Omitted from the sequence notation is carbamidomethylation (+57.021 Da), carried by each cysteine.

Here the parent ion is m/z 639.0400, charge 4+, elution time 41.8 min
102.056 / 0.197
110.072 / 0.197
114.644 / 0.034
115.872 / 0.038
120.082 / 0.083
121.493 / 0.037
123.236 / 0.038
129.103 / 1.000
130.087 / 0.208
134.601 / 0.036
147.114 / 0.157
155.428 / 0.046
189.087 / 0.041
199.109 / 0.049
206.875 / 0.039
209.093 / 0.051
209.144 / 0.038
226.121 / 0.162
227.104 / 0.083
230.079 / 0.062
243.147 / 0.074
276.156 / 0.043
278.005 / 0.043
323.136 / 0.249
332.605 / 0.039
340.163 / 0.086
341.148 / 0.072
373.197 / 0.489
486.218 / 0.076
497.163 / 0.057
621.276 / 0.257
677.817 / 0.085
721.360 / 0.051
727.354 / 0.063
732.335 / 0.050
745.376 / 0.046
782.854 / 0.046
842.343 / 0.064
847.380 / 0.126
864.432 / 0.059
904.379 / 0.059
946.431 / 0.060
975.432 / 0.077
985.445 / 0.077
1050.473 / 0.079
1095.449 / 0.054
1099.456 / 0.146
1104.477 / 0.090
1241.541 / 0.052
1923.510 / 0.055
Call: DNKPEEEEQ(+0.98)VIHEDDERPSEK
Estimated probability: 0.75
Other possibilities: DNKPEEEEQVIHEDDERPSEK with an M+1 precursor [0.25]
The extra dalton could be deamidation or an isotope peak.
Protein match: Activating transcription factor 7-interacting protein 1 (ATF7IP, Q6VMQ6); Location: 528-548; Measured neutral mass: 2552.131 Da
Peak identities for the leading candidate:
147.114 y1
276.156 y2
745.376 y6
373.197 y6++
975.432 y8
1104.477 y9
1241.541 y10
621.276 y10++
677.817 y11++
727.354 y12++
985.445 y16++
230.079 b2
842.343 b7
847.380 b14++
129.103 y1-H2O
130.087 y1-NH3
782.854 y13-H2O++
340.163 b3-H2O
341.148 b3-NH3
199.109 int PE-CO
209.093 int PE-H2O
227.104 int PE
243.147 int NK
497.163 int HEDD
102.056 Imm-E
110.072 Imm-H

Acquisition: The sample was sourced from Homo sapiens. Sample details: strain: HMEC; material: cell line. Cleavage enzyme: trypsin. The technique used to fragment the peptides was HCD.